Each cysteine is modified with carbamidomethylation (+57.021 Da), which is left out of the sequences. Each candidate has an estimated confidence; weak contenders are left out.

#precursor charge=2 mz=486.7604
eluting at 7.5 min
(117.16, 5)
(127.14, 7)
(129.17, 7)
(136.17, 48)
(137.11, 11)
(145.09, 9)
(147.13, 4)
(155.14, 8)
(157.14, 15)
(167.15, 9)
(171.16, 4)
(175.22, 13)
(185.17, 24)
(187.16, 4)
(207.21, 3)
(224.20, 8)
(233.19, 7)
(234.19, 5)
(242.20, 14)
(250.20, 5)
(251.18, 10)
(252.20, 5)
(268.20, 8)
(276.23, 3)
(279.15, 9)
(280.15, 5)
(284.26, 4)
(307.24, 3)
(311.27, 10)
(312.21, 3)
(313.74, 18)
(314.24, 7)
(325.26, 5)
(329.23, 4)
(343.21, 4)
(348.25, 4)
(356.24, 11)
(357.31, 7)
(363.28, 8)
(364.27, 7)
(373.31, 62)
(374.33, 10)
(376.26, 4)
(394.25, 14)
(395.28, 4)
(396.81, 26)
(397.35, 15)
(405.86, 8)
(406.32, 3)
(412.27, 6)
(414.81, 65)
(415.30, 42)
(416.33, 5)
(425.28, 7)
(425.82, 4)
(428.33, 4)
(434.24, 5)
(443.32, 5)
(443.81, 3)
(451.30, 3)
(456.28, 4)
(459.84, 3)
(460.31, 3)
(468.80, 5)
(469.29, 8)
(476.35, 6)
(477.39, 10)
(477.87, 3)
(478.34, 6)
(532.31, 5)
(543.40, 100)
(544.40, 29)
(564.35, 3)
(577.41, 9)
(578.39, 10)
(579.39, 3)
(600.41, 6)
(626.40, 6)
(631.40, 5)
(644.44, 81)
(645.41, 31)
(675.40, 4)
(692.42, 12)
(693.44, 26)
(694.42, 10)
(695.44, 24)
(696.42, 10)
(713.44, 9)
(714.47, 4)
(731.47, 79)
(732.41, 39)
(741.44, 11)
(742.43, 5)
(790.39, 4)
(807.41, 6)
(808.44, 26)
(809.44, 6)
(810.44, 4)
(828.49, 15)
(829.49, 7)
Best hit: SGPSTGLPTR
Est. probability: 0.99
Alternative assignments: none found
Precursor error: +2.7 ppm
Matched intensity: 51%
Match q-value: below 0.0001
From protein: Pyruvate flavodoxin/ferredoxin oxidoreductase domain protein (Nmar_0413, A9A5B0)
Taxon: Nitrosopumilus maritimus
Observed mass: 971.506 Da
Ion assignments:
y1	175.22
y2	276.23
y3	373.31
y5	543.40
y6	644.44
y7	731.47
y8	828.49
y8++	414.81
b2	145.09
b3	242.20
b4	329.23
b7	600.41
y1-H2O	157.14
y3-NH3	356.24
y6-H2O	626.40
y7-H2O	713.44
b2-H2O	127.14
b3-H2O	224.20
b4-H2O	311.27
b5-H2O	412.27
a2	117.16
y3 isotope	374.33
y5 isotope	544.40
y6 isotope	645.41
y7 isotope	732.41
y8 isotope	829.49

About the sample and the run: Organism of origin: Nitrosopumilus maritimus SCM1. Conditions of this sample: strain: SCM1; material: whole cells; medium: trace metal clean medium with 1 mM ammonia. The protein sample was treated with trypsin for digestion. Instrument for these spectra: Orbitrap Fusion. Expect fragment mass errors of up to 0.5 m/z.